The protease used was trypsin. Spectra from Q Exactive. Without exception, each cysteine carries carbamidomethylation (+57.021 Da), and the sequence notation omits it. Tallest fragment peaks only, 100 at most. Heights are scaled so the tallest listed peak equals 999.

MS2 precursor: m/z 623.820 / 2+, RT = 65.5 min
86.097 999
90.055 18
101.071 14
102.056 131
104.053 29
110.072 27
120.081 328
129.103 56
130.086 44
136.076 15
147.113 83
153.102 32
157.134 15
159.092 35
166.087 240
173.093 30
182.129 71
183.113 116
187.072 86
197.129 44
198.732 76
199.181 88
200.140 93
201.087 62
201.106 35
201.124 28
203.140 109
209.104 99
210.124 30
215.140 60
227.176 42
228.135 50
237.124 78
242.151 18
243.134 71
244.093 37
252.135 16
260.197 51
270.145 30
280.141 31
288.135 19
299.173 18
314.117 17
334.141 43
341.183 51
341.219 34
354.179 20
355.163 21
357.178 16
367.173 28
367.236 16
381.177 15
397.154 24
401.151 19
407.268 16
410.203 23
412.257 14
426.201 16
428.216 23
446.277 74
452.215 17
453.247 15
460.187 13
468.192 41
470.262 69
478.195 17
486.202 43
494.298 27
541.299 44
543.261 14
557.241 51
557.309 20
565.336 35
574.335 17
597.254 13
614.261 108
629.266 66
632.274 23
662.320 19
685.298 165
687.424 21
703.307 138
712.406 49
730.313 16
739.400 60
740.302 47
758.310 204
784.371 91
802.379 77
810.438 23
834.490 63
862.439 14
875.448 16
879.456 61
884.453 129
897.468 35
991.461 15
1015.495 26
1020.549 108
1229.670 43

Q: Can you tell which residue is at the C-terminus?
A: Alanine (A)

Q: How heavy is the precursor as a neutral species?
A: 1245.625 Da, which is the difference m/z − 1.00728 multiplied by 2.

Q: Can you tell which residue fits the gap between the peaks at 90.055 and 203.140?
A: The spacing comes out at 113.085. That corresponds to leucine or isoleucine (L/I), residue mass 113.084.

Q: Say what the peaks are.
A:
m/z 90.055: y1
m/z 203.140: y2
m/z 201.087: b2
m/z 632.274: b7
m/z 703.307: b8
m/z 802.379: b9
m/z 314.117: b3-H2O
m/z 486.202: b5-H2O
m/z 557.241: b6-H2O
m/z 614.261: b7-H2O
m/z 685.298: b8-H2O
m/z 784.371: b9-H2O
m/z 102.056: a1
m/z 173.093: a2
m/z 228.135: int(GAV)
m/z 299.173: int(AGAV)
m/z 341.219: int(GAVI)
m/z 86.097: immonium L/I
m/z 104.053: immonium M

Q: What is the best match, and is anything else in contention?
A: EAMTAAGAVIEIA
Confidence: 99%
Further peaks fit a co-eluting peptide: AHASFDEPMGDFASFLK (3+, m/z 623.95): y1 147.113, b2 209.104, y2 260.197, b3 280.141, b4 367.173, y3 407.268, y4 494.298, y5 565.336, b6 629.266, y6 712.406, b7 758.310, y8 884.453, y9 1015.495